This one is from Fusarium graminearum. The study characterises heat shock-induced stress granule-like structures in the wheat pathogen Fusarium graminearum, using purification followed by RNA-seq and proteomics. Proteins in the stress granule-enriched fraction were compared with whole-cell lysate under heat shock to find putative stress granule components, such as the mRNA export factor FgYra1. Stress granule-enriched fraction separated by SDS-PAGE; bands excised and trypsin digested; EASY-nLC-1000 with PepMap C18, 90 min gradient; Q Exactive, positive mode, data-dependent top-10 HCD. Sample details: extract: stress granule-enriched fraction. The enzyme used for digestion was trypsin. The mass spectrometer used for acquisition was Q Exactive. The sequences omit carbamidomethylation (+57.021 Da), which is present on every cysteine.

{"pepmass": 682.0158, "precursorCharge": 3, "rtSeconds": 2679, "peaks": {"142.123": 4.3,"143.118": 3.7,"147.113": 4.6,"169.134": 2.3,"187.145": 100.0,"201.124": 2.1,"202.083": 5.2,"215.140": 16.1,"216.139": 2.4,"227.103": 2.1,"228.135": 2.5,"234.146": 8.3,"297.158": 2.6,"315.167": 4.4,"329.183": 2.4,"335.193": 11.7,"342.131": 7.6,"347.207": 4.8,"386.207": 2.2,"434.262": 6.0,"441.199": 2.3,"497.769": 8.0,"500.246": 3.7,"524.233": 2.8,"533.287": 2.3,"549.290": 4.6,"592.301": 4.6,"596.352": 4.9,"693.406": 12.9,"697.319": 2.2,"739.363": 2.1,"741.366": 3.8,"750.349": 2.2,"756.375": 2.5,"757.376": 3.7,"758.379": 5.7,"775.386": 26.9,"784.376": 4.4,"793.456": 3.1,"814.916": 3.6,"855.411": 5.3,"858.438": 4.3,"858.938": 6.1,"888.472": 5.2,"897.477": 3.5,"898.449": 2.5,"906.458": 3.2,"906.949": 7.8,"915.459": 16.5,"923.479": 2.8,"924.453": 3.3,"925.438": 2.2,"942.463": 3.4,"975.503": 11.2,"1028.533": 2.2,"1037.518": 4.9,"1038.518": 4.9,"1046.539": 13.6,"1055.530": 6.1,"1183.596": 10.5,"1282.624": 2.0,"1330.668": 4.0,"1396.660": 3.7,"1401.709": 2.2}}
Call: TINSLNAFHASLPEDVTSK (prob. 0.99)
Mods: none
Formula: C89H142N24O31
Calculated monoisotopic mass: 2043.0273 Da
Precursor mass error: -0.8 ppm
Bond coverage: 16 of 18
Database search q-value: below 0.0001
Source protein: Dol-P-Man:Man(5)GlcNAc(2)-PP-Dol alpha-1,3-mannosyltransferase (FUG_LOCUS511723, A0A4U9EPW9)
Residues: 113-131
Protein's organism: Gibberella zeae
Neutral mass: 2043.026 Da
Stretches of unproven order: T1-I2, P13-E14
Peak identities:
- 147.113: y1
- 187.145: a2
- 201.124: int SL
- 202.083: int NS
- 215.140: b2
- 227.103: int PE
- 228.135: int IN
- 234.146: y2
- 297.158: int INS-H2O
- 315.167: int INS
- 329.183: b3
- 335.193: y3
- 342.131: int PED
- 386.207: int SLNA
- 434.262: y4
- 441.199: int PEDV
- 549.290: y5
- 592.301: y11++
- 757.376: y7-H2O
- 758.379: y14++
- 775.386: y7
- 814.916: y15++
- 858.438: y16++
- 858.938: y16++ isotope
- 888.472: y8
- 906.458: y17-H2O++
- 906.949: y17-NH3++
- 915.459: y17++
- 975.503: y9
- 1028.533: y10-H2O
- 1046.539: y10
- 1183.596: y11
- 1330.668: y12
- 1401.709: y13